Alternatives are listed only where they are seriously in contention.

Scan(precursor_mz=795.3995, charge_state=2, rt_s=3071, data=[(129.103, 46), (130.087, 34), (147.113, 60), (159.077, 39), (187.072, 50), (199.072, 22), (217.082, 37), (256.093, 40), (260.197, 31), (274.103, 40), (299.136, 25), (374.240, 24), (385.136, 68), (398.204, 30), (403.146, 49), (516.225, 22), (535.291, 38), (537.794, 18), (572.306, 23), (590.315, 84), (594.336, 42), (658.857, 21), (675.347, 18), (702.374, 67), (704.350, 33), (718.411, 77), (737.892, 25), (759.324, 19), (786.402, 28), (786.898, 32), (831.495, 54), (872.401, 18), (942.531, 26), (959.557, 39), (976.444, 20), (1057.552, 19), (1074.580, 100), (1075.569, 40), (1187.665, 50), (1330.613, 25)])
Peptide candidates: {"DASELDQLKSENIK": "probable"}
PTMs: none; Formula: C66H112N18O27; Intensity explained: 85%; Organism: Segatella baroniae; Observed mass: 1588.784 Da; Residues whose order the peaks leave open: S10-E11
Peak labels: 147.11 = y1, 260.20 = y2, 374.24 = y3, 590.32 = y5, 718.41 = y6, 831.50 = y7, 959.56 = y8, 1074.58 = y9, 537.79 = y9++, 1187.67 = y10, 594.34 = y10++, 658.86 = y11++, 702.37 = y12++, 737.89 = y13++, 187.07 = b2, 274.10 = b3, 403.15 = b4, 759.32 = b7, 872.40 = b8, 1330.61 = b12, 129.10 = y1-H2O, 130.09 = y1-NH3, 572.31 = y5-H2O, 942.53 = y8-NH3, 1057.55 = y9-NH3, 256.09 = b3-H2O, 385.14 = b4-H2O, 159.08 = a2, 786.40 = p-H2O++, 786.90 = p-NH3++, 199.07 = int. SE-H2O, 217.08 = int. SE

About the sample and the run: The biological source of the sample is Segatella baroniae B14. Experimental condition: strain: B14; material: cells; medium: M2-B. Peptides were generated by digestion with trypsin. Which instrument and fragmentation? Q Exactive HF and HCD.